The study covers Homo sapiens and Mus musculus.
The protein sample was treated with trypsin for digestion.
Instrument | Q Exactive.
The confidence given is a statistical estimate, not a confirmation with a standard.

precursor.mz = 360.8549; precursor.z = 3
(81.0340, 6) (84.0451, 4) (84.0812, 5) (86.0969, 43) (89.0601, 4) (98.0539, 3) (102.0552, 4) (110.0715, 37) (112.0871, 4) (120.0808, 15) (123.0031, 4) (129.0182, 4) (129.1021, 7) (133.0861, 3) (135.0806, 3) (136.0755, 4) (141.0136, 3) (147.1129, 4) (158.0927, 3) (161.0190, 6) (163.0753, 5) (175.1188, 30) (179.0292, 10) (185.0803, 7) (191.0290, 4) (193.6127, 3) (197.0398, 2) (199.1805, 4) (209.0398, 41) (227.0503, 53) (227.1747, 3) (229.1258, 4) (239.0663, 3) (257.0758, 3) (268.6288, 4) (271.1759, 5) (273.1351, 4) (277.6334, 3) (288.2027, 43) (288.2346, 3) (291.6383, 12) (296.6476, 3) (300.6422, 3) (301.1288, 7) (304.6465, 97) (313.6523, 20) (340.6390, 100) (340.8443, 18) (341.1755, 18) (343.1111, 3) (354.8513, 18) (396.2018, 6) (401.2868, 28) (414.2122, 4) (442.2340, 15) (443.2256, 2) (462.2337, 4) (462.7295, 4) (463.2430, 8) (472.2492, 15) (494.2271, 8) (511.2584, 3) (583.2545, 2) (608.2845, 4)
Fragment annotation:
- 86.0969: L/I immonium
- 110.0715: H immonium
- 112.0871: R-NH3 immonium
- 136.0755: Y immonium
- 158.0927: y1-NH3
- 175.1188: y1
- 199.1805: int IL-CO
- 227.1747: int IL
- 268.6288: y4-H2O++
- 271.1759: y2-NH3
- 273.1351: a2
- 277.6334: y4++
- 288.2027: y2
- 301.1288: b2
- 340.6390: b5++
- 354.8513: precursor-H2O+++
- 396.2018: b3-H2O
- 401.2868: y3
- 414.2122: b3
- 463.2430: y7-H2O++
- 472.2492: y7++
Call: HYILDLLR and a calcium ion in place of two protons (+37.947 Da), position not fixed by the fragments
P(correct): 90%
Other contenders: nothing close